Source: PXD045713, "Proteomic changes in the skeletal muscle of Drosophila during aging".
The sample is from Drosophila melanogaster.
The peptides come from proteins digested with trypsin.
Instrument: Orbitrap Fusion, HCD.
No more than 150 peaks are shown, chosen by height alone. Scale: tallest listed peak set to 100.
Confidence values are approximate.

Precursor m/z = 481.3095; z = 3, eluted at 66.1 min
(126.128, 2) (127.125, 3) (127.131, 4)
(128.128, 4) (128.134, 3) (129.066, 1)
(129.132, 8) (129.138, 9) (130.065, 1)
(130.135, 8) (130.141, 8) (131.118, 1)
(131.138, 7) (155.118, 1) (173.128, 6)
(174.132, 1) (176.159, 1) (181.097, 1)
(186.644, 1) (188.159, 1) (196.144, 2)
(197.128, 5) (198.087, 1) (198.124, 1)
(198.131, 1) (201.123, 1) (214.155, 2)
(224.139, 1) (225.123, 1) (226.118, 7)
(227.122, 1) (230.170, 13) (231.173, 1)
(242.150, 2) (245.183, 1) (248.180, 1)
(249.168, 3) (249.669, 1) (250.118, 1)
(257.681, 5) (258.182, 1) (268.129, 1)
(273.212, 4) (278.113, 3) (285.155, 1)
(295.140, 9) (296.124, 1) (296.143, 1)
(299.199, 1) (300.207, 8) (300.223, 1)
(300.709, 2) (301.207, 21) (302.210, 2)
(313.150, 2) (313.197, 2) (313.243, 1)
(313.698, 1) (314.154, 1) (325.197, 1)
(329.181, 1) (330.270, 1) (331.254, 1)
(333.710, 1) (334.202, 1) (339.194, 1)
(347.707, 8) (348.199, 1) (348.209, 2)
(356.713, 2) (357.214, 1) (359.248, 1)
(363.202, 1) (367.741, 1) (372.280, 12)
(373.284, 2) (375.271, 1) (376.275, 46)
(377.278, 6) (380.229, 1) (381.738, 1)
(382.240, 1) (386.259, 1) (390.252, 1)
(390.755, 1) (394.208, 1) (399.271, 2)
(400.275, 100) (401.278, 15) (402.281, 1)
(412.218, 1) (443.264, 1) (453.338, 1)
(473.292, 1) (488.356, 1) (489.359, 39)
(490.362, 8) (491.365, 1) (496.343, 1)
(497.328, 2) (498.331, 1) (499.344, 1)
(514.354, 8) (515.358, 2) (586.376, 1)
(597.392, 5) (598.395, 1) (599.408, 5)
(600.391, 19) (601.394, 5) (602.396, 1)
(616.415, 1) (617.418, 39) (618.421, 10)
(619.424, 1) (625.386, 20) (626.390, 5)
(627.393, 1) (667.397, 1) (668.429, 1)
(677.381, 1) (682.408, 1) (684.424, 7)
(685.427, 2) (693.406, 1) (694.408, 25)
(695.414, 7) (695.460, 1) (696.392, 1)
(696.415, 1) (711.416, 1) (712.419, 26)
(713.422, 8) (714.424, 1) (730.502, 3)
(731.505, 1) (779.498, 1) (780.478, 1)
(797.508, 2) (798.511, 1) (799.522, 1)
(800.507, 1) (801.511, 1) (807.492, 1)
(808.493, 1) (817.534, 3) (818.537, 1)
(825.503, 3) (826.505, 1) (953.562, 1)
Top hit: [TMT6plex]-AVPQSIQLK[TMT6plex], secure
Chemical formula: C60[13C]8H118N14[15N]2O17; Theoretical neutral mass: 1440.9070 Da; Mass error: -0.2 ppm; Share of listed intensity explained: 87%; Backbone bonds with an ion: 8 of 8; Protein match: Glycine cleavage system P protein (Gldc, Q9VH09); Position in protein: 68-76; Organism: Drosophila melanogaster; Measured neutral mass: 1440.907 Da
Assigned peaks: y1 at 376.28, y2 at 489.36, y2^2 at 245.18, y3 at 617.42, y4 at 730.50, y5 at 817.53, b1 at 301.21, b2 at 400.28, b3 at 497.33, b4 at 625.39, b5 at 712.42, b6 at 825.50, b7 at 953.56, y1-NH3 at 359.25, y3-H2O at 599.41, y3-NH3 at 600.39, y5-NH3 at 800.51, b5-H2O at 694.41, b6-H2O at 807.49, a1 at 273.21, a2 at 372.28, a4 at 597.39, a5 at 684.42, a6 at 797.51, internal SI-CO at 173.13, internal VP at 197.13, internal PQ-CO at 198.12, internal SI at 201.12, internal IQ-CO at 214.16, internal PQ at 226.12, internal IQ at 242.15, internal PQS-H2O at 295.14, internal PQS at 313.15, internal QSI at 329.18, internal VPQS at 412.22, whole tag at 230.17, tag reporter at 126.13, tag reporter at 127.13, tag reporter at 127.13, tag reporter at 128.13, tag reporter at 128.13, tag reporter at 129.13, tag reporter at 129.14, tag reporter at 130.14, tag reporter at 130.14, tag reporter at 131.14, internal SI-CO M+1 at 174.13, internal VP M+1 at 198.13, internal PQ M+1 at 227.12, whole tag M+1 at 231.17, internal PQS-H2O M+1 at 296.14, b1 M+1 at 302.21, a2 M+1 at 373.28, y1 M+1 at 377.28, b2 M+1 at 401.28, b2 M+2 at 402.28, y2 M+1 at 490.36, y2 M+2 at 491.37, b3 M+1 at 498.33, a4 M+1 at 598.40, y3-NH3 M+1 at 601.39, y3-NH3 M+2 at 602.40, y3 M+1 at 618.42, y3 M+2 at 619.42, b4 M+1 at 626.39, b4 M+2 at 627.39, a5 M+1 at 685.43, b5-H2O M+1 at 695.41, b5-H2O M+2 at 696.42, b5 M+1 at 713.42, b5 M+2 at 714.42, y4 M+1 at 731.51, a6 M+1 at 798.51, y5-NH3 M+1 at 801.51, b6-H2O M+1 at 808.49, y5 M+1 at 818.54, b6 M+1 at 826.51